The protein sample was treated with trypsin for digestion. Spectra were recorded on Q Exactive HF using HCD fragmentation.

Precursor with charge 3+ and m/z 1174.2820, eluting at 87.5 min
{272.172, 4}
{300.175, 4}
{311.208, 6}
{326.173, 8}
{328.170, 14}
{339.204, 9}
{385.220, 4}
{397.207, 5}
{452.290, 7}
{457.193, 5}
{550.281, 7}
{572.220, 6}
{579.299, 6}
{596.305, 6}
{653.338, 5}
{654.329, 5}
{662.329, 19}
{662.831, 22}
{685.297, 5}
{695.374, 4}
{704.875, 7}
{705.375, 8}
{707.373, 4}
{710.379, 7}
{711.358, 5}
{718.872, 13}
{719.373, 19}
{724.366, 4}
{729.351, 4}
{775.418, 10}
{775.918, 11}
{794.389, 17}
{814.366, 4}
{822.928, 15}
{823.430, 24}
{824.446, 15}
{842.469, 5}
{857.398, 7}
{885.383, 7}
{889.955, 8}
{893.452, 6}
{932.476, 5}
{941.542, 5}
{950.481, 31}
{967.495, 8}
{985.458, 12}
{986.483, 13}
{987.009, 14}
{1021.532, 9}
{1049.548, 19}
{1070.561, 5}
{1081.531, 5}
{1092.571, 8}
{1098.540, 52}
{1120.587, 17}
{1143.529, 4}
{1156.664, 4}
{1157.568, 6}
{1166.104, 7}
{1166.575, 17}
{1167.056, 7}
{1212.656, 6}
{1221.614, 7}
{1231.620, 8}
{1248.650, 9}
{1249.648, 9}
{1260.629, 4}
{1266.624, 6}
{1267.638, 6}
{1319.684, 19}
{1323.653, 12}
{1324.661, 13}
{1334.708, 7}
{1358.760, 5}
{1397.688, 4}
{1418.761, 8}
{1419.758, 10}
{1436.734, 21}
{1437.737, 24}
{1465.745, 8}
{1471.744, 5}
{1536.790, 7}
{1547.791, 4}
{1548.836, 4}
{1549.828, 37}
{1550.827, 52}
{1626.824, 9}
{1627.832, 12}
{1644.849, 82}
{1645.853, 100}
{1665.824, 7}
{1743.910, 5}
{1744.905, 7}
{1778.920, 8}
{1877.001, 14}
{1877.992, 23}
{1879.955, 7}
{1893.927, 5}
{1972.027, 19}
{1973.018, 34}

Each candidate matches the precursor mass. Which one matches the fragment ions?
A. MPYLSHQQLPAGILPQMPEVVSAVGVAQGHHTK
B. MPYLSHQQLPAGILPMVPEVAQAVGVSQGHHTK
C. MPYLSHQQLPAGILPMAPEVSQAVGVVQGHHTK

B, which is MPYLSHQQLPAGILPMVPEVAQAVGVSQGHHTK. Matches among the b and y ions: 17 for A, 26 for B and 16 for C.

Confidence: very high
Explained peaks:
385.220,y3
579.299,y5
794.389,y7
893.452,y8
950.481,y9
1049.548,y10
1120.587,y11
1248.650,y12
1319.684,y13
1418.761,y14
1547.791,y15
1644.849,y16
822.928,y16++
1743.910,y17
1972.027,y19
857.398,b7
985.458,b8
1098.540,b9
1266.624,b11
1323.653,b12
662.329,b12++
1436.734,b13
718.872,b13++
1549.828,b14
775.418,b14++
1877.001,b17
932.476,y9-H2O
1231.620,y12-NH3
1626.824,y16-H2O
1627.832,y16-NH3
1092.571,b20-H2O++
326.173,VPE internal
328.170,PMV internal
339.204,QLP internal
397.207,PEVA internal
452.290,PAGIL internal
596.305,PEVAQA internal
653.338,PMVPEV internal
662.831,b12++ isotope
719.373,b13++ isotope
775.918,b14++ isotope
823.430,y16++ isotope
1249.648,y12 isotope
1267.638,b11 isotope
1324.661,b12 isotope
1419.758,y14 isotope
1437.737,b13 isotope
1550.827,b14 isotope
1645.853,y16 isotope
1744.905,y17 isotope
1877.992,b17 isotope
1973.018,y19 isotope